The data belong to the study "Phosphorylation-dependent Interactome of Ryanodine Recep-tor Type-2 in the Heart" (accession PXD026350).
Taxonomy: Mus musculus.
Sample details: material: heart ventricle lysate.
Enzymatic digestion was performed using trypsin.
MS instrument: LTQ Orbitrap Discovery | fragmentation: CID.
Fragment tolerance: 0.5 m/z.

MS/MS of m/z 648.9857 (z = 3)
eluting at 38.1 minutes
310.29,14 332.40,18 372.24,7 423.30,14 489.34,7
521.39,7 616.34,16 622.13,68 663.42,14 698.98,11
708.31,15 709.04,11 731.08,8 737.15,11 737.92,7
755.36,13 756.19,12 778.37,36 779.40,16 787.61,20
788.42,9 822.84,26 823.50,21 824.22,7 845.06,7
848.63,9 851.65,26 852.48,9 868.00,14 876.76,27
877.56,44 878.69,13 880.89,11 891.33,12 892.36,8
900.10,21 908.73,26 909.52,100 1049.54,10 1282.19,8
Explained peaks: 778.37 is y5 | 908.73 is y15 2+ | 900.10 is b15 2+ or y15-H2O 2+ | 787.61 is y12 2+ | 332.40 is y4 2+ | 779.40 is y5 M+1 | 663.42 is y4 | 891.33 is y6 | 880.89 is y14 2+ | 1049.54 is y8 | 892.36 is y6 M+1 | 731.08 is y11 2+ | 489.34 is y3 | 372.24 is b4 | 845.06 is y13 2+
Likeliest peptide: KGADIM(+15.99)YTGTLDC(+71.04)WRK
Posterior probability: 90%
Modifications: oxidation on M6 and propionamide on C13 | Formula: C84H133N23O26S2 | Theoretical neutral mass: 1943.9234 Da | Precursor error: +6.1 ppm | Bonds covered: 10 of 15 | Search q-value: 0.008 | Taxon: Mus musculus | Precursor neutral mass: 1943.935 Da